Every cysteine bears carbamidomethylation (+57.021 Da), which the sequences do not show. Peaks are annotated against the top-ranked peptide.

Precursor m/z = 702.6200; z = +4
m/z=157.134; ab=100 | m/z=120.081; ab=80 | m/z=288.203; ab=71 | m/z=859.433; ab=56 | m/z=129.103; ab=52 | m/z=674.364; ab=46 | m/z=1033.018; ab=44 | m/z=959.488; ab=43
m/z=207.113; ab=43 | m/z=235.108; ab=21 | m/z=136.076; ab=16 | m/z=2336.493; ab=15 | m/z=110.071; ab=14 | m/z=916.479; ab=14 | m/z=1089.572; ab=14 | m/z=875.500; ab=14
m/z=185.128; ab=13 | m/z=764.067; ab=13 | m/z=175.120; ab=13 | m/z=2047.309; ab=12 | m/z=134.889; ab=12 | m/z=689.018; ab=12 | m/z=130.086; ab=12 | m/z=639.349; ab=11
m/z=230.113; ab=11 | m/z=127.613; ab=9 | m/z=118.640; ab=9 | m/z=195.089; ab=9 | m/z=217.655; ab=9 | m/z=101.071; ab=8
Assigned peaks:
175.120  y1
288.203  y2
859.433  y13²⁺
959.488  y15²⁺
1033.018  y16²⁺
689.018  y16³⁺
1089.572  y17²⁺
185.128  b2
157.134  a2
207.113  internal FS-CO
230.113  internal TQ
235.108  internal FS
101.071  imm(Q)
120.081  imm(F)
Ranked matches:
* AIDTTQLFSLPKDFWEQEVRDIR (0.90)
Elemental formula: C127H195N33O39
Theoretical neutral mass: 2806.4290 Da
Precursor mass error: +7.8 ppm
Matched intensity: 66%
Bonds covered: 7 of 22
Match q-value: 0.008
From protein: Phosphoenolpyruvate carboxykinase [GTP], mitochondrial (PCK2, Q16822)
Species: Homo sapiens
Observed mass: 2806.451 Da

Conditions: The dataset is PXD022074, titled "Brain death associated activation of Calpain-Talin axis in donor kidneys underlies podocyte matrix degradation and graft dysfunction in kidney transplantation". The analysed material came from Homo sapiens. Enzyme used for proteolysis: trypsin. Source instrument: Q Exactive HF.